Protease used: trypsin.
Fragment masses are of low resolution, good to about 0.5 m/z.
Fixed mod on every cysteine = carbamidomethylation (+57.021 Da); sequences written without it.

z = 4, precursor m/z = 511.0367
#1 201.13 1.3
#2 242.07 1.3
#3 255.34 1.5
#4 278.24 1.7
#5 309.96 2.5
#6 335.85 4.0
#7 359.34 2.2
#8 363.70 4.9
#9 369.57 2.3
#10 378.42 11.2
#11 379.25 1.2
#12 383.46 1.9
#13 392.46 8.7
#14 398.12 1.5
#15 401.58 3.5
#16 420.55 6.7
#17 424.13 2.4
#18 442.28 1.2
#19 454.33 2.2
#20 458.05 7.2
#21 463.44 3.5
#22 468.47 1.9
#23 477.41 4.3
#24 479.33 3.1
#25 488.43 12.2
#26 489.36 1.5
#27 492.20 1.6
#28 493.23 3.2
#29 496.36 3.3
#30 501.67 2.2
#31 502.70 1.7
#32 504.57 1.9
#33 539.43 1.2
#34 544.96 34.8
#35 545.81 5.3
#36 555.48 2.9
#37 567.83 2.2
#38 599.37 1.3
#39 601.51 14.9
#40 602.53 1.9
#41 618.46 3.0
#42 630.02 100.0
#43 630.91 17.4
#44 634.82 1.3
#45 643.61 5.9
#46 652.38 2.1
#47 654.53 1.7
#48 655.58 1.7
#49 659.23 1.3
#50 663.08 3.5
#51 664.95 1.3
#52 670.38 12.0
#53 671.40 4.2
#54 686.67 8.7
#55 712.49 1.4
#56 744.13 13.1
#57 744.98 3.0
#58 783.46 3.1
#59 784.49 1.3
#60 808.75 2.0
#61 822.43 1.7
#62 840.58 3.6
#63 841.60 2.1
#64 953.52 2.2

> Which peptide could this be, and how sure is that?
LKAIEDLGLLEEVPMDKK 0.99

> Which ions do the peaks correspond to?
y(5) = 618.46, y(6)²⁺ = 359.34, y(8)²⁺ = 488.43, y(9)²⁺ = 544.96, y(10)²⁺ = 601.51, y(11)²⁺ = 630.02, y(12)²⁺ = 686.67, y(13)²⁺ = 744.13, b(5) = 555.48, b(6) = 670.38, b(6)²⁺ = 335.85, b(7) = 783.46, b(7)²⁺ = 392.46, b(8) = 840.58, b(9) = 953.52, b(9)²⁺ = 477.41, b(12)²⁺ = 663.08, b(6)-H2O = 652.38, b(6) iso1 = 671.40, b(7) iso1 = 784.49, b(8) iso1 = 841.60

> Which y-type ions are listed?
y5, y6, y8, y9, y10, y11, y12 and y13.

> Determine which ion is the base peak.
m/z 630.02 is y(11)²⁺: the last 11 residues (GLLEEVPMDKK), charge 2+.

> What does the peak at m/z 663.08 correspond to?
m/z 663.08 corresponds to b(12)²⁺, i.e. the first 12 residues (LKAIEDLGLLEE), charge 2+.